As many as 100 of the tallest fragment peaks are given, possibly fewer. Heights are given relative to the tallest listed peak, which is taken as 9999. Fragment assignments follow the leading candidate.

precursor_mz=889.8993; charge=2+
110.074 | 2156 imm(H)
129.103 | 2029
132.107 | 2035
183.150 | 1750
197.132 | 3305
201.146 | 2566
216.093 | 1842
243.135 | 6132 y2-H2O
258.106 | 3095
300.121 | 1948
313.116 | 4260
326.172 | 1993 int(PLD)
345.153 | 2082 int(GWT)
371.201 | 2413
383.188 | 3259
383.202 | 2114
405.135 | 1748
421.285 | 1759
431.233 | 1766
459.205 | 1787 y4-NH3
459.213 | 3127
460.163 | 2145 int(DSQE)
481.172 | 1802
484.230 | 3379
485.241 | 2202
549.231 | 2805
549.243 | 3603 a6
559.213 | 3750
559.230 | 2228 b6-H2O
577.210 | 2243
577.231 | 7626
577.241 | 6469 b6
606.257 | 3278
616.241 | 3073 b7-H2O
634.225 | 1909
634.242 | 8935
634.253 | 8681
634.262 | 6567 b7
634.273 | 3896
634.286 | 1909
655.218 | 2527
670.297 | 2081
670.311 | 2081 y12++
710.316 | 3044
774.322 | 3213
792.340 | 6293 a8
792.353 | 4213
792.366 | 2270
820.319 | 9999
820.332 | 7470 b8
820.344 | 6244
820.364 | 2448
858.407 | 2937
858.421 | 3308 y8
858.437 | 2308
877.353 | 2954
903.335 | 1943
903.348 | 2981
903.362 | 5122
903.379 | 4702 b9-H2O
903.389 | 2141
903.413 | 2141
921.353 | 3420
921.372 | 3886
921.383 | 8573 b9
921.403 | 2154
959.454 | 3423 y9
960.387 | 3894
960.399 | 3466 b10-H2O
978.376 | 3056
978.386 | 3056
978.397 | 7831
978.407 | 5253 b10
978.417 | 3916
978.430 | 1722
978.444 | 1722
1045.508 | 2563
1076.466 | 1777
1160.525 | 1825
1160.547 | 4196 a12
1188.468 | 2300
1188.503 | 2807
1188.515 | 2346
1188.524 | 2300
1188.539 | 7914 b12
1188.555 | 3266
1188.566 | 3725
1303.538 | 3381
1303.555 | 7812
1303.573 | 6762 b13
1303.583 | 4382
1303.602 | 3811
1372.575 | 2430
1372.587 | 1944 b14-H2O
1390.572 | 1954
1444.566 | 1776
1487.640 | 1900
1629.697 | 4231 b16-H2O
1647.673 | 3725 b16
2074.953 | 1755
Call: [Gln->pyro-Glu]-QGPSSHGWTGPLDSQEL
Assignment confidence: firm
Precursor error: -3.8 ppm
Matched intensity: 32%
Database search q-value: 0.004
Protein match: Proline-rich transmembrane protein 3 (PRRT3, Q5FWE3)
Measured neutral mass: 1777.784 Da
Order not fixed by the main ion series: Q1-S5, P11-L12, S14-E16

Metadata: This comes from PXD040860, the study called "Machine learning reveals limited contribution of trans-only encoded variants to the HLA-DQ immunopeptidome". The sample analysed here came from Homo sapiens. Sample details: run type: fraction series; strain: IHW09084; material: HLA-homozygous B lymphoblastoid cells; medium: RPMI with 15% fetal bovine serum and sodium pyruvate; extract: HLA-DQ-bound peptides (SPVL3 antibody affinity eluate); fraction: RP-HPLC fraction 23. A protease was not used on the sample before the peptides were measured. MS/MS acquired on TripleTOF 5600.